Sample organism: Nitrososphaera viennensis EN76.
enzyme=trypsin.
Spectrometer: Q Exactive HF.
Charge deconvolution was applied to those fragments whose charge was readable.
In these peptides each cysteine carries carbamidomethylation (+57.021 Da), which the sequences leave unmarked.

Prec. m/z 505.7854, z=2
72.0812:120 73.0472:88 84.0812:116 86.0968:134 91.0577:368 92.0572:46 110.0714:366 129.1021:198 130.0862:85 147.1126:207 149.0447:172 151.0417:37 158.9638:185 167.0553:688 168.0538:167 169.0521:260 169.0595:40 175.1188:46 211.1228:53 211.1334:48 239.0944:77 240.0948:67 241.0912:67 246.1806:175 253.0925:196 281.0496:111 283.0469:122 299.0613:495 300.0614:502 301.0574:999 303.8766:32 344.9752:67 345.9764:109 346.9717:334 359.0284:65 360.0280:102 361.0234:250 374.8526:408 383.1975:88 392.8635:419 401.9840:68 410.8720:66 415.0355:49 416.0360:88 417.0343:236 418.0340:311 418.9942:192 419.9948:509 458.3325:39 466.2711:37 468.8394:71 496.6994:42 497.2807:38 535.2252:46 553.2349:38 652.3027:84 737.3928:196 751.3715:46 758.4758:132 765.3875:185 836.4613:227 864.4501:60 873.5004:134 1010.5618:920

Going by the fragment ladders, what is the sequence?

The 2+ precursor at m/z 505.7854 corresponds to a neutral mass of 1009.556 Da.

y series (read from the C-terminus; start 19.018, water plus a proton):
y1 147.1126: +128.0948 = K
y2 246.1806: +99.0680 = V
y4 458.3325: +212.1519 = possibly L/I + V (order not shown)
y ion 758.4758: +300.1433 = an unresolved gap
y ion 873.5004: +115.0246 = D
The gap from the last y ion to the whole peptide (MH+) is 137.06, which corresponds to H

In the b series, reading runs from the N-terminus and begins at a proton (1.007):
b2 253.0925: +252.0852 = possibly D + H (order not shown)
b ion 553.2349: +300.1424 = an unresolved gap
b ion 652.3027: +99.0678 = V
b ion 765.3875: +113.0848 = L/I
b ion 864.4501: +99.0626 = V
Going from the last b ion to the whole peptide (MH+ minus water): 128.10 = K

Putting the steps together: HD[300.1424 Da]VLVK. This is not a full sequence. L is written for L/I.

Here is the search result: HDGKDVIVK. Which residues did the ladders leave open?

GKD weighs 300.143, for the gap of 300.1424.
Whole peptide: calculated 1009.556 Da, measured 1009.556.

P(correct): 99%
Peak annotations:
147.1126	y1
246.1806	y2
458.3325	y4
758.4758	y7
873.5004	y8
253.0925	b2
553.2349	b5
652.3027	b6
765.3875	b7
383.1975	b7++
864.4501	b8
129.1021	y1-H2O
130.0862	y1-NH3
535.2252	b5-H2O
737.3928	a7
836.4613	a8
1010.5618	precursor
72.0812	immonium V
84.0812	immonium K-NH3
86.0968	immonium L/I
110.0714	immonium H